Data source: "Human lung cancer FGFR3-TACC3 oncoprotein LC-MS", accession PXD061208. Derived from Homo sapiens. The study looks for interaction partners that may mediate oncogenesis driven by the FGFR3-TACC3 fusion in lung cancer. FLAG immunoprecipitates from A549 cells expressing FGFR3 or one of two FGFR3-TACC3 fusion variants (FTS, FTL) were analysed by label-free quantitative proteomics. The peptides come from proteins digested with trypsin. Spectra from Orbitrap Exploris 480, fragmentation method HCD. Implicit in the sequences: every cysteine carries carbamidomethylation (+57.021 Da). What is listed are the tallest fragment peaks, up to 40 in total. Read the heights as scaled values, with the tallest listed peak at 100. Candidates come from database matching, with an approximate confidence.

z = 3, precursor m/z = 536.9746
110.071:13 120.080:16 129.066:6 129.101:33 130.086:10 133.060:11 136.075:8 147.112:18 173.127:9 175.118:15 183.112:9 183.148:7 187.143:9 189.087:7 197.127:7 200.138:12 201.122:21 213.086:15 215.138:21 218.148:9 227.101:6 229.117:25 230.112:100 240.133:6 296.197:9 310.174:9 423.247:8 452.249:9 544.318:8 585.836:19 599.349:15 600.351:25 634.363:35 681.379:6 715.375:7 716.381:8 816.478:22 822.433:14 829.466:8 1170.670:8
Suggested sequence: LDLPPEKPLTSSLAK 90%
Mods: none; Elemental formula: C73H125N17O23; Calculated mass: 1607.9134 Da; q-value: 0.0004; Source protein: Bromodomain-containing protein 7 (BRD7, Q9NPI1); Position in protein: 113-127; Organism: Homo sapiens
Assigned peaks: y12++ at 634.363; y1-H2O at 129.101; b2 at 229.117; y8 at 816.478; a2 at 201.122; y11++ at 585.836; y1 at 147.112; y2-H2O at 200.138; y1-NH3 at 130.086; internal PPEK at 452.249; y2 at 218.148; y11 at 1170.670; y12+++ at 423.247